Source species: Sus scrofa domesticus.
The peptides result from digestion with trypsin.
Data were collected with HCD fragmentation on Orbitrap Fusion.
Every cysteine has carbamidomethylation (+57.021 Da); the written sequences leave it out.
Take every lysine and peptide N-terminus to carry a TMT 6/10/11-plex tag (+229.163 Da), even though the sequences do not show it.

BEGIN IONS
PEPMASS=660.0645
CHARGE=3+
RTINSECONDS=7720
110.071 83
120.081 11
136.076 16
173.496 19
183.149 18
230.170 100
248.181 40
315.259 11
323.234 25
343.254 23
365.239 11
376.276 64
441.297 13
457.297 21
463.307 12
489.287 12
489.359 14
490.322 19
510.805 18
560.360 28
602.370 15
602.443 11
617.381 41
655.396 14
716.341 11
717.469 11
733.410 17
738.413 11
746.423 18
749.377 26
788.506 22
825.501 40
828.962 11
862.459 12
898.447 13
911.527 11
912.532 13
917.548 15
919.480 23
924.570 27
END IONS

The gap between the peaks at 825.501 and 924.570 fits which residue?
A gap of 99.069 fits valine (V), residue mass 99.068.

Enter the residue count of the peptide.
Residues: 14.

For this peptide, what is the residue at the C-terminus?
K, lysine.

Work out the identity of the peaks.
y(1) (376.276); y(2) (489.359); y(3) (602.443); y(4) (717.469); y(5) (788.506); y(6) (917.548); b(1) (343.254); b(2) (457.297); b(4) (655.396); b(6) (825.501); b(7) (924.570); a(1) (315.259); imm(H) (110.071); whole tag (230.170)

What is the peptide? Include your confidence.
LNPTLGVHEADLLK, very high

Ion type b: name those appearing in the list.
b1, b2, b4, b6 and b7.

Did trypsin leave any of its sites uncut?
Count: 0.

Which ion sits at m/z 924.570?
At m/z 924.570 the ion is b(7), which denotes the first 7 residues (LNPTLGV), charge 1+.